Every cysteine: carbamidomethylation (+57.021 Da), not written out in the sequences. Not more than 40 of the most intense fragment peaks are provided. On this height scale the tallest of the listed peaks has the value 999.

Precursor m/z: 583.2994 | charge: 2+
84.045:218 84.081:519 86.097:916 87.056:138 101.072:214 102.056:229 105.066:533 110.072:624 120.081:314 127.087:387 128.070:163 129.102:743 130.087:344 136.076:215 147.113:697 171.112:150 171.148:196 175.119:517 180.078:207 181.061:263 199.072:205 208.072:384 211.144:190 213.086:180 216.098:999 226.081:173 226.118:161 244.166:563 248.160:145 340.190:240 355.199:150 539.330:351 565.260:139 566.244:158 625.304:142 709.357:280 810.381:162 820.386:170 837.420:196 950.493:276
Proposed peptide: SQLQTTCVTK (prob. 0.99)
PTMs: only the fixed ones
Formula: C47H84N14O18S
Intensity explained: 46%
Backbone bonds with an ion: 5 of 9
Order not shown by the fragments: S1-Q2, T5-V8
Peaks accounted for:
84.045,immonium Q-NH3
84.081,immonium K-NH3
86.097,immonium L/I
101.072,immonium Q
129.102,y1-H2O+
130.087,y1-NH3+
147.113,y1+
199.072,b2-NH3+
216.098,b2+
248.160,y2+
709.357,y6+
820.386,y7-NH3+
837.420,y7+
950.493,y8+

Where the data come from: Organisms in this study: Caenorhabditis elegans and Homo sapiens. The proteins were cleaved with trypsin. Fragment spectra were generated by HCD and measured on Q Exactive HF.